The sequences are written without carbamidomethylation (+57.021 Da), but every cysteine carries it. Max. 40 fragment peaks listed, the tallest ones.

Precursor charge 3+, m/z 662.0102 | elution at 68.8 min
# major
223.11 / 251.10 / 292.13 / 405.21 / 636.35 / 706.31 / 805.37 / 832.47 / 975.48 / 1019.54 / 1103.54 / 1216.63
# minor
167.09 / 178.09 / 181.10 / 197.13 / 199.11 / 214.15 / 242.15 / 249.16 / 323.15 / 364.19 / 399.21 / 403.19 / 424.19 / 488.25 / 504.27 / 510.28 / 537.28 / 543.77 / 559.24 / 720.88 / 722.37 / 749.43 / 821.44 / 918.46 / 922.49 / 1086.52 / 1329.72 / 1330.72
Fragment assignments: 223.11 [a2]; 975.48 [y8]; 251.10 [b2]; 1103.54 [y9]; 805.37 [y6]; 706.31 [y5]; 292.13 [internal-YQ]; 1216.63 [y10]; 405.21 [internal-LYQ]; 559.24 [y4]; 1086.52 [y9-NH3]; 364.19 [b3]; 1330.72 [y11 13C]; 543.77 [y9-NH3^2]; 918.46 [y7]; 1329.72 [y11]; 214.15 [internal-QI-CO]; 242.15 [internal-QI]; 720.88 [y12-NH3^2]; 403.19 [y6^2]; 399.21 [y3]; 488.25 [y8^2]
Sequence: SYLYQILQGIVFCHSR - 99%
PTMs: only the fixed ones
Chemical formula: C91H138N24O24S
Calculated monoisotopic mass: 1983.0037 Da
Matched intensity: 68%
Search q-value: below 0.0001
Taxon: Homo sapiens
Neutral mass: 1983.009 Da
Order taken from the database: S1-Y2, Y4-Q5, H14-R16

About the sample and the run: The sample material stems from Homo sapiens. The sample: strain: HEK293T; material: cells; treatment: paclitaxel (mitotic arrest); time: mitosis; medium: DMEM with 10% fetal bovine serum; extract: anti-FLAG immunoprecipitation, in-gel digest. The protease here was trypsin. The spectra come from Q Exactive HF, and fragmentation was by HCD.